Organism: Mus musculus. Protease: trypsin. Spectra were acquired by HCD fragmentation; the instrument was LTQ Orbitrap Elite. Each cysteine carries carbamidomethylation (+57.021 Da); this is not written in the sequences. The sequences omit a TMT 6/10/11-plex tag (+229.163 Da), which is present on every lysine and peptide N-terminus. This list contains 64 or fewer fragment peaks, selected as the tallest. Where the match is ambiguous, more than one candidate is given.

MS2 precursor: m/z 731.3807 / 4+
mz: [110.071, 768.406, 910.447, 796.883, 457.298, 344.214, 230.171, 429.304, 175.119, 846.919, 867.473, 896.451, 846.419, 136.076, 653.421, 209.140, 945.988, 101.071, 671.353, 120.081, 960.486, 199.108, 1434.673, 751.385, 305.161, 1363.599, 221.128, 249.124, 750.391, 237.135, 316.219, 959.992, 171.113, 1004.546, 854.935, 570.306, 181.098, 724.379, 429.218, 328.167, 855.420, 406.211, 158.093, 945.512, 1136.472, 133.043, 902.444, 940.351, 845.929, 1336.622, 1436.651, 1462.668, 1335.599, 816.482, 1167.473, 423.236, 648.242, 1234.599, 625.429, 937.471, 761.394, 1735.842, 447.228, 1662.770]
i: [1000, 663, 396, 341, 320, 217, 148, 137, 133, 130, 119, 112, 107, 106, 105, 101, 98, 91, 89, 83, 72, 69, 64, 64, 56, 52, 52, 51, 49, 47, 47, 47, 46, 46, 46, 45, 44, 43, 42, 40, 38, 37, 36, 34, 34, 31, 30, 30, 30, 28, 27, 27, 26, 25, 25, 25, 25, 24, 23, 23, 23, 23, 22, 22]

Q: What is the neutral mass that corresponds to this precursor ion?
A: Take the m/z, subtract 1.00728, multiply what remains by 4, and you get 2921.494 Da.

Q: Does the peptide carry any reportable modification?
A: The answer is no.

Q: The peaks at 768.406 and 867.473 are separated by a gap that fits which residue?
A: It works out to 99.067, which fits valine (V) (residue mass 99.068).

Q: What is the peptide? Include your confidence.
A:
1. NIPVYECERSDVQVHVPTFTFR (90%)

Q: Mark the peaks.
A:
- 101.071: imm(Q)
- 110.071: imm(H)
- 120.081: imm(F)
- 133.043: imm(C(cam))
- 136.076: imm(Y)
- 158.093: y1-NH3
- 171.113: PT-CO internal
- 175.119: y1
- 181.098: PT-H2O internal
- 199.108: PT internal
- 209.140: VH-CO internal
- 221.128: TF-CO internal
- 230.171: intact tag
- 237.135: VH internal
- 249.124: TF internal
- 305.161: y2-NH3
- 316.219: a1
- 344.214: b1
- 406.211: y3-NH3
- 423.236: y3
- 429.304: a2
- 447.228: PTFT internal
- 457.298: b2
- 570.306: y4
- 625.429: a4
- 653.421: b4
- 671.353: y5
- 750.391: y6-H2O
- 751.385: b17^3
- 768.406: y6
- 796.883: b11^2
- 816.482: b5
- 846.419: b12^2
- 846.919: b12^2 13C
- 867.473: y7
- 910.447: b13^2
- 1234.599: b8